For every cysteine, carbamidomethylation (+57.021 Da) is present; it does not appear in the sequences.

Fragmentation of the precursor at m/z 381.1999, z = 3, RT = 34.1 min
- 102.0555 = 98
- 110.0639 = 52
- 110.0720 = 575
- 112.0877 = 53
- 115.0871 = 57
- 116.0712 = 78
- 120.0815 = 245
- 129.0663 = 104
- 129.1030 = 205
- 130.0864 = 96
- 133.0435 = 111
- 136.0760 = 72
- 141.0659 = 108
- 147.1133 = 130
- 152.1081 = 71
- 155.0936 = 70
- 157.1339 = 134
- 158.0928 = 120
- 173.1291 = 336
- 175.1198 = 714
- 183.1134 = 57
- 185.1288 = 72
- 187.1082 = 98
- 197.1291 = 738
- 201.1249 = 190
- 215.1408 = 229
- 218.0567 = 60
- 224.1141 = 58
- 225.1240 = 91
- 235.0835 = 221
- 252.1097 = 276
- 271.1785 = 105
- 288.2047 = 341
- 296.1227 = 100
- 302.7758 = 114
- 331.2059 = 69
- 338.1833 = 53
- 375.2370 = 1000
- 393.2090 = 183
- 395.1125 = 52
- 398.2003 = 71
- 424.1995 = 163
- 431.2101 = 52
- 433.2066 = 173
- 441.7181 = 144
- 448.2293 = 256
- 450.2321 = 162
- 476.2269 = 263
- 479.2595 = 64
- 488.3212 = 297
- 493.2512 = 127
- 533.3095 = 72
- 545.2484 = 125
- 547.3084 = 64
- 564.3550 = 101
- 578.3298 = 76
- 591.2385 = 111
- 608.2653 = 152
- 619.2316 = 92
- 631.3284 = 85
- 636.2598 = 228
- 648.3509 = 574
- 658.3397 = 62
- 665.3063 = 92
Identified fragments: [(175.1198, "y(1)"), (288.2047, "y(2)"), (375.2370, "y(3)"), (488.3212, "y(4)"), (648.3509, "y(5)"), (393.2090, "y(6)++"), (450.2321, "y(7)++"), (338.1833, "y(8)+++"), (158.0928, "y(1)-NH3"), (271.1785, "y(2)-NH3"), (631.3284, "y(5)-NH3"), (441.7181, "y(7)-NH3++"), (225.1240, "b(2)-H2O"), (476.2269, "b(4)-H2O"), (636.2598, "b(5)-H2O"), (102.0555, "a(1)"), (215.1408, "a(2)"), (173.1291, "LS-CO internal"), (183.1134, "LS-H2O internal"), (201.1249, "LS internal"), (224.1141, "NH-CO internal"), (252.1097, "NH internal"), (110.0720, "imm(H)"), (112.0877, "imm(R-NH3)"), (133.0435, "imm(C(cam))")]
Suggested sequence: ELNHCLSLR [0.99]
Modifications: only the fixed ones
Chemical formula: C47H80N16O15S
Theoretical neutral mass: 1140.5710 Da
Error: +6.0 ppm
Matched intensity: 57%
Cleavages seen: 8 of 8
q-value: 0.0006
Precursor neutral mass: 1140.578 Da

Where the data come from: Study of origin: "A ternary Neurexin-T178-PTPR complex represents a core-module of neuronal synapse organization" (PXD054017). The study's record names Mus musculus and Rattus norvegicus. Protease used: trypsin. Peptides were fragmented with HCD.